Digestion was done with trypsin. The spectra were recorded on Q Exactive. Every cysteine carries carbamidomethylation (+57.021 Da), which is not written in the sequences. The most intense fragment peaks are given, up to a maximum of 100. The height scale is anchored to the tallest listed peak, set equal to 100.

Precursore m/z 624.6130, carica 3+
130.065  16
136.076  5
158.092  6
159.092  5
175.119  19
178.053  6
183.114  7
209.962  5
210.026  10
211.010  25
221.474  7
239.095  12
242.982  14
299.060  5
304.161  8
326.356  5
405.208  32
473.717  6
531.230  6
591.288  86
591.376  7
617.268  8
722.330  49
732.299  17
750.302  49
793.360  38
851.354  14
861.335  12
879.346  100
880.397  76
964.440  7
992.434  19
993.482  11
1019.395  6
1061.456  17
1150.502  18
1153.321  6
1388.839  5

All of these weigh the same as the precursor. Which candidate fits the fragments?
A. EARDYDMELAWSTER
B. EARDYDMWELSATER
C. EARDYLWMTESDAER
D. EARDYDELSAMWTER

Candidate D. Looking at matched b and y ions, we get 4 for A, 4 for B, 2 for C and 12 for D.

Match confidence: 99%
Matched peaks: {"b7": 879.346, "y4": 591.288, "y7": 880.397, "y5": 722.330, "b6": 750.302, "y6": 793.360, "y3": 405.208, "b8": 992.434, "y1": 175.119, "b10": 1150.502, "b6-H2O": 732.299, "b9-H2O": 1061.456, "a7": 851.354, "b7-H2O": 861.335, "y8": 993.482, "b5-H2O": 617.268, "y2": 304.161, "a8": 964.440, "y1-NH3": 158.092, "b9-H2O^2": 531.230, "imm Y": 136.076, "imm W": 159.092}